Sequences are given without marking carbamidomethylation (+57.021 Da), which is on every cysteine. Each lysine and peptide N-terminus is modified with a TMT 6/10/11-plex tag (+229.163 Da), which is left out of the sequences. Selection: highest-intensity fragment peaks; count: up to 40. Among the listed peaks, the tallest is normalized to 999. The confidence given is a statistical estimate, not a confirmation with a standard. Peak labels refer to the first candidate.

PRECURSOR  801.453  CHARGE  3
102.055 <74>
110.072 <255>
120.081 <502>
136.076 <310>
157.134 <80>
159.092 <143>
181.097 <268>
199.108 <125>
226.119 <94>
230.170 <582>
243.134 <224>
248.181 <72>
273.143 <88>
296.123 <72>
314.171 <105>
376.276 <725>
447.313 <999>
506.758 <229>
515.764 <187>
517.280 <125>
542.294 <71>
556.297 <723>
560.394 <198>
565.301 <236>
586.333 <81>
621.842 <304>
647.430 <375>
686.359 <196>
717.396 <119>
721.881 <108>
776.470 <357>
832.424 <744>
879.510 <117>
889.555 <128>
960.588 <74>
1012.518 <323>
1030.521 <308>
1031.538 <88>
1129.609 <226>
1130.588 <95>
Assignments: 376.276 [y1 +K], 447.313 [y2 +A], 560.394 [y3 +L], 647.430 [y4 +S], 776.470 [y5 +E], 889.555 [y6 +L], 960.588 [y7 +A], 517.280 [b3 +ATD], 717.396 [b5 +LS], 832.424 [b6 +D], 1030.521 [b8 +PT], 1012.518 [b8-H2O], 181.097 [internal PT-H2O], 199.108 [internal PT], 243.134 [internal LE], 314.171 [internal LEA], 102.055 [Imm-E], 230.170 [intact tag]
Peptide candidates: {"ATDLSDPTVLEAALESLAK": "secure"}
Modified residues: only the fixed ones
Elemental formula: C100[13C]8H182N22[15N]2O36
Calculated mass: 2401.3358 Da
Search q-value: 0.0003
Neutral mass: 2401.337 Da
Order taken from the database: A1-D3, L4-S5, P7-T8, V9-A12

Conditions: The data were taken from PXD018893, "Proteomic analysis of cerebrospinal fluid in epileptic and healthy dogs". Source organism: Canis lupus familiaris. Experimental condition: material: cerebrospinal fluid. The protein sample was treated with trypsin for digestion. The spectra were recorded on Q Exactive Plus.